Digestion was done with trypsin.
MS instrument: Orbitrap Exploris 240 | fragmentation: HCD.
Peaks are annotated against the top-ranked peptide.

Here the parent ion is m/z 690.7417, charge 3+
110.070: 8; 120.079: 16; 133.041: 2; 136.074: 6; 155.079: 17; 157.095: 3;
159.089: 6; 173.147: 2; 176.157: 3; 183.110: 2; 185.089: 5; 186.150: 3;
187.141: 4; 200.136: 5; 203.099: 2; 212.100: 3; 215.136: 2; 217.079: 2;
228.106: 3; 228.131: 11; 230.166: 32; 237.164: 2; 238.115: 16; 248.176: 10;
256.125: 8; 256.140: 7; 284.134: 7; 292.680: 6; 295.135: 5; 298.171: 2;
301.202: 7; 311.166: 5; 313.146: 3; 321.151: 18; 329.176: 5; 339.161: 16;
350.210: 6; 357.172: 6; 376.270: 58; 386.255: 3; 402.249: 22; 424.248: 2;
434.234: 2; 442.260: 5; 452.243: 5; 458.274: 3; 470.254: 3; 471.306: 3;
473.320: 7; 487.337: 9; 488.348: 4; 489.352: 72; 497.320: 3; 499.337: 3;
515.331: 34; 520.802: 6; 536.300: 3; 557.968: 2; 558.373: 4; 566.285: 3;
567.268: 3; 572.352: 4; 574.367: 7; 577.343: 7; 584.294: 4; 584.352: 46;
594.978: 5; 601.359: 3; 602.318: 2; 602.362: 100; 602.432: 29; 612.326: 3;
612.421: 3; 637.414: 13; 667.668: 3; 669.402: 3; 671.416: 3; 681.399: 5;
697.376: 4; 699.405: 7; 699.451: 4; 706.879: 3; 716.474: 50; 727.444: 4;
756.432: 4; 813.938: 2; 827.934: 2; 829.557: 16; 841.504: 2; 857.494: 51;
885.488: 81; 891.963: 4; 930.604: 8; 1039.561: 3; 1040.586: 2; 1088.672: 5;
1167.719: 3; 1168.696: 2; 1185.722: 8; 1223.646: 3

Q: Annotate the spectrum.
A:
* 376.27 = y1+ +K(+229.16)
* 489.35 = y2+ +L
* 602.43 = y3+ +L
* 716.47 = y4+ +N
* 829.56 = y5+ +L
* 930.60 = y6+ +T
* 1088.67 = y8+ +GT
* 1185.72 = y9+ +P
* 301.20 = b1+ +(+229.16)-A
* 402.25 = b2+ +T
* 515.33 = b3+ +I
* 602.36 = b4+ +S
* 885.49 = b6+ +PW
* 1039.56 = b8+ +PG
* 699.45 = y4-NH3+
* 1167.72 = y9-H2O+
* 1168.70 = y9-NH3+
* 497.32 = b3-H2O+
* 584.35 = b4-H2O+
* 681.40 = b5-H2O+
* 1223.65 = b10-H2O+
* 487.34 = a3+
* 574.37 = a4+
* 857.49 = a6+
* 155.08 = internal-PG
* 157.10 = internal-SP-CO
* 185.09 = internal-SP
* 187.14 = internal-TI-CO
* 200.14 = internal-LN-CO
* 203.10 = internal-TT
* 215.14 = internal-TI
* 228.13 = internal-LN
* 238.12 = internal-PGT-H2O
* 256.13 = internal-PGT
* 256.14 = internal-PW-CO
* 284.13 = internal-PW
* 298.17 = internal-ISP
* 311.17 = internal-TLN-H2O
* 329.18 = internal-TLN
* 357.17 = internal-PGTT
* 442.26 = internal-TLNL
* 470.25 = internal-PGTTL
* 584.29 = internal-PGTTLN
* 159.09 = imm W
* 230.17 = tag ion

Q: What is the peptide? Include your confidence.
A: (+229.16)-ATISPWPGTTLNLLK(+229.16)
Chance of being right: 99%

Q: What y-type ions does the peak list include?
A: y1, y2, y3, y4, y5, y6, y8 and y9.

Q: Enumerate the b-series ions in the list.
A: b1, b2, b3, b4, b6 and b8.

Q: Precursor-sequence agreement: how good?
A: Calculated m/z: 690.7503; error: -12.4 ppm.

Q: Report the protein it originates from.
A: Nitric oxide-associated protein 1 (Noa1, Q9JJG9), residues 377 to 391.